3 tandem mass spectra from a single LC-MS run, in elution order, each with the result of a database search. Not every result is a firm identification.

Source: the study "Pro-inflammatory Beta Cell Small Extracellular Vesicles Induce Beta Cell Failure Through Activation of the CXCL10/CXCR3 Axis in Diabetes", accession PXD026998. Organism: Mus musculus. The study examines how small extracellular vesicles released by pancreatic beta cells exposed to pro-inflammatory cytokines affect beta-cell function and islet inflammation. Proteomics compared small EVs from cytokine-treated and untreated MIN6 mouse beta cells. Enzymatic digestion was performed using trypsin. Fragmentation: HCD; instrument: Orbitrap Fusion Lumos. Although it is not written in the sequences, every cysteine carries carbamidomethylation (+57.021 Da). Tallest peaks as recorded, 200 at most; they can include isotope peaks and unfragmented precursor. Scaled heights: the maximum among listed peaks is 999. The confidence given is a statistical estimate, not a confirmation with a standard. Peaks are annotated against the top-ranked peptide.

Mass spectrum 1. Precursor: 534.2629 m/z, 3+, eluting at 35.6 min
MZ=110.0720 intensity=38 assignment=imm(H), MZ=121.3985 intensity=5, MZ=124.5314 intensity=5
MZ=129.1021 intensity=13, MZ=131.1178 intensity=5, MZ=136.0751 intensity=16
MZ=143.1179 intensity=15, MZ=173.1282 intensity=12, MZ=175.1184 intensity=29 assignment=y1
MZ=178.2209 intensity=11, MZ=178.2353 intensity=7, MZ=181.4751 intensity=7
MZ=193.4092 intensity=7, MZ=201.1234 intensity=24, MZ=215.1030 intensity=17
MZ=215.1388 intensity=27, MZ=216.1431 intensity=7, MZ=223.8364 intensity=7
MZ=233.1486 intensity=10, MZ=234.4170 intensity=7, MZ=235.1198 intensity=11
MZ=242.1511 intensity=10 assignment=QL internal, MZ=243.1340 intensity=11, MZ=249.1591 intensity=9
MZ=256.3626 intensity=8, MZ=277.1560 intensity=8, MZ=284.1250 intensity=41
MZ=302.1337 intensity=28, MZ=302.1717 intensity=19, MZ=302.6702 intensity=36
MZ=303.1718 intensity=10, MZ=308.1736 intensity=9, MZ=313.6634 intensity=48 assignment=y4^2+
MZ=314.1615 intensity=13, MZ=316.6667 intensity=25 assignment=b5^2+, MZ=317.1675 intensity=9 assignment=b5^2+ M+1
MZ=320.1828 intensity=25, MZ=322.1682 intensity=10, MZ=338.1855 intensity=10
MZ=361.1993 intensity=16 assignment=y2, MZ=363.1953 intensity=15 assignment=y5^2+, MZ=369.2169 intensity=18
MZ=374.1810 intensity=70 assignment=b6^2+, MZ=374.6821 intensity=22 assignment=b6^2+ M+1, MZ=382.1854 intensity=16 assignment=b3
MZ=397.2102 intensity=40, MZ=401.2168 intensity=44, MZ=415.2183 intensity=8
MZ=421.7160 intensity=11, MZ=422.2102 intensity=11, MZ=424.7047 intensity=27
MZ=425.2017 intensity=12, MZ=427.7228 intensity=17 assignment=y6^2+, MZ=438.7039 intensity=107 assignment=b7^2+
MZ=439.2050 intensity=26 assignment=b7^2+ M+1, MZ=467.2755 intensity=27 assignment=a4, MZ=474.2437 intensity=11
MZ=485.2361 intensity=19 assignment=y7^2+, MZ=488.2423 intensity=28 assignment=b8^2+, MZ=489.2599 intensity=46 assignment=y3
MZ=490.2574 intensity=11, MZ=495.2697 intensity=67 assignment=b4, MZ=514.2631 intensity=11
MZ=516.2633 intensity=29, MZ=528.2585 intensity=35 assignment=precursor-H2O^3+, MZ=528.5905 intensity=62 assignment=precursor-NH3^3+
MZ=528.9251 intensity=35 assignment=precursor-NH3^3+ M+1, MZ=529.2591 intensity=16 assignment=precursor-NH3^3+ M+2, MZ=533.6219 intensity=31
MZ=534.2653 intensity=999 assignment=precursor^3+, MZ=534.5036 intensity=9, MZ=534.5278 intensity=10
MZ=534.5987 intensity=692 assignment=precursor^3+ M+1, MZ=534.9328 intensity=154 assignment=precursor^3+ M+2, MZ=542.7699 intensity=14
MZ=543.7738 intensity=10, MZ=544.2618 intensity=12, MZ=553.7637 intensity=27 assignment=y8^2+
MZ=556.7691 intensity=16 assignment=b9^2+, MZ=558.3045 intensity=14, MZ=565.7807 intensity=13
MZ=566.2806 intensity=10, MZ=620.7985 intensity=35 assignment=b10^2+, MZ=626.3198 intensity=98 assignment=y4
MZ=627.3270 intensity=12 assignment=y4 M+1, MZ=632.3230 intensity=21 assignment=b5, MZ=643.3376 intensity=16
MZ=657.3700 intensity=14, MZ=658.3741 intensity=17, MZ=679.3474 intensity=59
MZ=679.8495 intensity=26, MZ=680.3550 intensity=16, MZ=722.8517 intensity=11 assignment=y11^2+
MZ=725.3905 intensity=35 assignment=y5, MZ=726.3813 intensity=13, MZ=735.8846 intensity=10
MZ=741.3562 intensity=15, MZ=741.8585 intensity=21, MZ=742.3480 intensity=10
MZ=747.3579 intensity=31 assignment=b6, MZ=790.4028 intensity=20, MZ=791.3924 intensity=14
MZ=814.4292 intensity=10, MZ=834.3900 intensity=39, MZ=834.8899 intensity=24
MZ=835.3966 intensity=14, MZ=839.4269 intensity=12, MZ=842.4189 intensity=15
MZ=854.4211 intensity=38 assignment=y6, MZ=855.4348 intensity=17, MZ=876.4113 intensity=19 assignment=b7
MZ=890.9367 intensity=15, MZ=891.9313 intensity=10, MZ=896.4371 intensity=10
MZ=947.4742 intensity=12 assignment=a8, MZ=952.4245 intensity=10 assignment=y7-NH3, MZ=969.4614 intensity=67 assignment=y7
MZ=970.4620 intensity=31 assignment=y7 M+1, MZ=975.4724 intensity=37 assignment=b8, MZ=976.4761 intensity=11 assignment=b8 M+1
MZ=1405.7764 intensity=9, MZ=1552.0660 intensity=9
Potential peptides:
#1 RN[Ammonia-loss]QLHDEVHQWR (about even)
#2 RNQ[Ammonia-loss]LHDEVHQWR (less likely)
The doubt is over which residue is modified.

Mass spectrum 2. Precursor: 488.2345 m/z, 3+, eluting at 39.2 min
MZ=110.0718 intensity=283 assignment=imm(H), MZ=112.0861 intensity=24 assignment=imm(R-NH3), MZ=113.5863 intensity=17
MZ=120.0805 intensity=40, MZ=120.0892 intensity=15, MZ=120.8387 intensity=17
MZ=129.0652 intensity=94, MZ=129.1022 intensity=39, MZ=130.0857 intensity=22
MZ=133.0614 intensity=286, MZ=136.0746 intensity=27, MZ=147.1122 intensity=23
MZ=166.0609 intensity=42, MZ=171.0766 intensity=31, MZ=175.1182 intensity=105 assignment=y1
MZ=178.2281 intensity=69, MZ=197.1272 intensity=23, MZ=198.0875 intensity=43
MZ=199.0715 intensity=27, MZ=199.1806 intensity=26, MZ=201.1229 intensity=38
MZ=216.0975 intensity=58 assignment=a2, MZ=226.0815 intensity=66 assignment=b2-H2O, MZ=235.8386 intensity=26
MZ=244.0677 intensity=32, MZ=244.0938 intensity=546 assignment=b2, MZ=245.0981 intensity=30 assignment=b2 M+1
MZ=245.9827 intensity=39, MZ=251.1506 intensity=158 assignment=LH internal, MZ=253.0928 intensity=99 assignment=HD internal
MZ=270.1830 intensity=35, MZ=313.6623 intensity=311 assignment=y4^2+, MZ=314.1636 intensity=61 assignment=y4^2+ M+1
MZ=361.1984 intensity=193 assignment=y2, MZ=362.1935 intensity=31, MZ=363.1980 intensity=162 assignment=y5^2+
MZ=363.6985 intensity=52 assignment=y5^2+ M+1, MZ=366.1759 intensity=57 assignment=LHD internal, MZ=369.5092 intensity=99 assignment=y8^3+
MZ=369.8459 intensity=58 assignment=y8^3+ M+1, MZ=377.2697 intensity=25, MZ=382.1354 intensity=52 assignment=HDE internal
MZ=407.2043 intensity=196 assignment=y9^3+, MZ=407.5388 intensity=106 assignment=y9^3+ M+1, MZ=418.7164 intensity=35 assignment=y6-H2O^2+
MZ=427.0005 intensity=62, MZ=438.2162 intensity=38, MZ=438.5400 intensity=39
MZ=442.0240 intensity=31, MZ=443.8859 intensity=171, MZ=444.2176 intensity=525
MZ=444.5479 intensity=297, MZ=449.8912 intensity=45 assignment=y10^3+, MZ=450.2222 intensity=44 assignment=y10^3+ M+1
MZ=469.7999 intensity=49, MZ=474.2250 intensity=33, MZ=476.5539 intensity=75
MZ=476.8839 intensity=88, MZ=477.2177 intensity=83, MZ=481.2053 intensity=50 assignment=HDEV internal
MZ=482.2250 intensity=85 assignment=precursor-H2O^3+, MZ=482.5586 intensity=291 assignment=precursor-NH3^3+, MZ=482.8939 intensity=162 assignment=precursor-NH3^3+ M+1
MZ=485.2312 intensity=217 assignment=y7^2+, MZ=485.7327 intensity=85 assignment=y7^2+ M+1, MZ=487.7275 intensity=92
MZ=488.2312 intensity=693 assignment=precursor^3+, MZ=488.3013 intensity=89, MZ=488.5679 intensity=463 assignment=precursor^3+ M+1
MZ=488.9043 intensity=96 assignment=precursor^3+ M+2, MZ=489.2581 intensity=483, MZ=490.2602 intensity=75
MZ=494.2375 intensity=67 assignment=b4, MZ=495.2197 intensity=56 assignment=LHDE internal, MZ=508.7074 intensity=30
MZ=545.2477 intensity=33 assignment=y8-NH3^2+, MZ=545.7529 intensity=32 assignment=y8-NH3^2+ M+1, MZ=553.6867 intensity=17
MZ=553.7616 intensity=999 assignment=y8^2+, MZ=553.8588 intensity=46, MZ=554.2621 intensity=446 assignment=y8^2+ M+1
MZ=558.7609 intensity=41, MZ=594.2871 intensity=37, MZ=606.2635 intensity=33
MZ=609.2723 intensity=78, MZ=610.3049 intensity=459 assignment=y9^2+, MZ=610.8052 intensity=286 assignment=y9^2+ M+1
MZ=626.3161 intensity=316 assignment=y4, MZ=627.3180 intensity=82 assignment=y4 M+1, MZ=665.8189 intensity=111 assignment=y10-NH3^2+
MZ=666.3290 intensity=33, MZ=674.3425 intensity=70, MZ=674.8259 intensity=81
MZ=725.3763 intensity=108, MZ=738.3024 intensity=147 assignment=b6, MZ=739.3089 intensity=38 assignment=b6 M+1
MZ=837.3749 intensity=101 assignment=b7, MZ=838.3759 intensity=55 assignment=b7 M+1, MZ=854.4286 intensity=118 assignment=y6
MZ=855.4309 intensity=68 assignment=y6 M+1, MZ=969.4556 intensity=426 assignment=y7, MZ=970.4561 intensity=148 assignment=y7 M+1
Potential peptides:
#1 N[Deamidated]QLHDEVHQWR (more likely than not)
#2 NQ[Deamidated]LHDEVHQWR (less likely)
The doubt is over which residue is modified.
Protein: Neuroendocrine convertase 2 (Pcsk2, P21661)
Protein positions: 419-429

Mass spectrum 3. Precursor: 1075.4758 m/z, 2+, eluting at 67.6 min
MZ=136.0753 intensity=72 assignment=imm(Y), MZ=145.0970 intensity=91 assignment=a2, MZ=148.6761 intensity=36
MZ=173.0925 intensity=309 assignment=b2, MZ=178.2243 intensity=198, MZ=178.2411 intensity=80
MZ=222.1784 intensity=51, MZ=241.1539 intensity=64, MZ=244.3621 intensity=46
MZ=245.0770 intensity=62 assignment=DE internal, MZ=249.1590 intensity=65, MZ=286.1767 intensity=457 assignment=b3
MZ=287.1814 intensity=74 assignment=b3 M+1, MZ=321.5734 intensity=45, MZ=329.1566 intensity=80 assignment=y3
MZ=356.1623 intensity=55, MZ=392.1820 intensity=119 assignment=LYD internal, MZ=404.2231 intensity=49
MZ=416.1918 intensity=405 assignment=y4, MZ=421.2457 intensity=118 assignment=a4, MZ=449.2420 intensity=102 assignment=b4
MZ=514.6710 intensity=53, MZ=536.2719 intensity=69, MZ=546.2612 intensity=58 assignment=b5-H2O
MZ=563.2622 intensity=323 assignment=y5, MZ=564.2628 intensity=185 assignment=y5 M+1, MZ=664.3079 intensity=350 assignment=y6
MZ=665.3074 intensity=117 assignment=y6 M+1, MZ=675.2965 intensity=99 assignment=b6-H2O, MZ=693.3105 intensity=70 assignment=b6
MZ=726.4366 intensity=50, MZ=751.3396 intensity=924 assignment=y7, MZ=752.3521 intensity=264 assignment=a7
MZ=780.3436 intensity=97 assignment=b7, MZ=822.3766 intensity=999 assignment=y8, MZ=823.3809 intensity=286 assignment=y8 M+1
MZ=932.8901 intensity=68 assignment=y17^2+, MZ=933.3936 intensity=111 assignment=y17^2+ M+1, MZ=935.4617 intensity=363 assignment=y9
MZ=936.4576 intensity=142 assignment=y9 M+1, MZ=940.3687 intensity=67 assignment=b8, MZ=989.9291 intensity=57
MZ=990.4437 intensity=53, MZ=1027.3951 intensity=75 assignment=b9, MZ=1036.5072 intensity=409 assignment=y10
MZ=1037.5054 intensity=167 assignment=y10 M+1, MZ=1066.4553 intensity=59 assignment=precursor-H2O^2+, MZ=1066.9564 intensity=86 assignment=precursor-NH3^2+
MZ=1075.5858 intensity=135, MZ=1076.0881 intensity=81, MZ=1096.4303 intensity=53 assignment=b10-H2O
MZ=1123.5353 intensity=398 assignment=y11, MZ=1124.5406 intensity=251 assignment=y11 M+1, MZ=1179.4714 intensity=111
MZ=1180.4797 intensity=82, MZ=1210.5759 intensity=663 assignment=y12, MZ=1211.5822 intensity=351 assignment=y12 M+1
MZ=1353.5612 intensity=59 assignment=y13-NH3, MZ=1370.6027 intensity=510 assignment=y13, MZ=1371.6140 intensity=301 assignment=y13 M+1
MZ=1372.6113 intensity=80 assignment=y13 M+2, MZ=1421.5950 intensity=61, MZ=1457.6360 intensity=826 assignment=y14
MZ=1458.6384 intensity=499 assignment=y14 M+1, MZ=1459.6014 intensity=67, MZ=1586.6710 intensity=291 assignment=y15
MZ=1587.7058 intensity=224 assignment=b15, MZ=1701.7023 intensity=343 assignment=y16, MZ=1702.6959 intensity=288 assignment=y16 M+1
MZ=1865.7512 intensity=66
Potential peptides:
#1 TALYDESCSSTLASTFSN[Ammonia-loss]GR (more likely than not)